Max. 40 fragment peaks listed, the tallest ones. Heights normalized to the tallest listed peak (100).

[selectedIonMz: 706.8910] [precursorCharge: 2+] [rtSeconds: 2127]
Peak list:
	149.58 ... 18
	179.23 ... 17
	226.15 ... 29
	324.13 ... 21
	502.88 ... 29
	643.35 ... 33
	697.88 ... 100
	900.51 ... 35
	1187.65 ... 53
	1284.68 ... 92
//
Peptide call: KPSAEDEIVVAVR (prob. 90%)
Mods: none | Matched intensity: 72% | Observed mass: 1411.767 Da | Residues whose order the peaks leave open: S3-E5, D6-R13
Annotation:
- 226.15: b2
- 697.88: precursor-H2O 2+
- 900.51: y8
- 1187.65: y11
- 1284.68: y12

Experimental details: Organism(s): Arabidopsis thaliana. The digesting enzyme was trypsin.